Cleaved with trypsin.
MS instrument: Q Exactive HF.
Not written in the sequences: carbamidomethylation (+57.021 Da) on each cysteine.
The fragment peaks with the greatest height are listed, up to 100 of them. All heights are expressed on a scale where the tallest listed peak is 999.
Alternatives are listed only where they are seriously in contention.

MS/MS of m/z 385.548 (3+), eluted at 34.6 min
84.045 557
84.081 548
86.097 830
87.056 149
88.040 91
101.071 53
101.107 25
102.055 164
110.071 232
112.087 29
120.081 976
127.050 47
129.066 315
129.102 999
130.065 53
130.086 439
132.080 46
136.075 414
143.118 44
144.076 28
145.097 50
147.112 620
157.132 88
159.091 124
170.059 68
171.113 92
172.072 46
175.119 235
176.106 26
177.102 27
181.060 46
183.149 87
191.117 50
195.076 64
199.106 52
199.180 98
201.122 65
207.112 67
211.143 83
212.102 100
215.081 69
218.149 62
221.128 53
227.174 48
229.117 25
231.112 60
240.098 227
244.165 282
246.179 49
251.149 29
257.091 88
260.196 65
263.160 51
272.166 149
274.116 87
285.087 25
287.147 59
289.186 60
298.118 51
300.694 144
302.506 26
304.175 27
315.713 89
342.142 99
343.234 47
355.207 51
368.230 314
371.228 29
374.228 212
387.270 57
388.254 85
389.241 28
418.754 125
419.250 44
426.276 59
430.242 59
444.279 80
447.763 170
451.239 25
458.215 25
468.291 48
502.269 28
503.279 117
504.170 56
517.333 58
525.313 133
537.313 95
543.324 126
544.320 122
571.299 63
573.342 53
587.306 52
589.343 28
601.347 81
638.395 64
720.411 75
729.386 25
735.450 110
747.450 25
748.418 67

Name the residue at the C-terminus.
Residue: lysine (K).

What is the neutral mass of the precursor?
It is 1153.622 Da, since (m/z − 1.00728) × 3 gives that value.

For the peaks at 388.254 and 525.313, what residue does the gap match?
Difference 137.059, in line with histidine (H) (residue mass 137.059).

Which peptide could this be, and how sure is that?
NGFTPLHVAAK (secure, 99%)

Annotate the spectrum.
147.112 = y_1, 218.149 = y_2, 289.186 = y_3, 145.097 = y_3^2+, 388.254 = y_4, 525.313 = y_5, 263.160 = y_5^2+, 638.395 = y_6, 735.450 = y_7, 368.230 = y_7^2+, 418.754 = y_8^2+, 172.072 = b_2, 129.102 = y_1-H2O, 130.086 = y_1-NH3, 201.122 = y_2-NH3, 371.228 = y_4-NH3, 87.056 = a_1, 144.076 = a_2, 589.343 = internal PLHVAA, 84.081 = immonium K-NH3, 86.097 = immonium L/I, 101.107 = immonium K, 110.071 = immonium H, 120.081 = immonium F
Likely also present: WRDIILAHK/3 at m/z 384.56, with 355.207 = y_3, 458.215 = b_3, 468.291 = y_4, 571.299 = b_4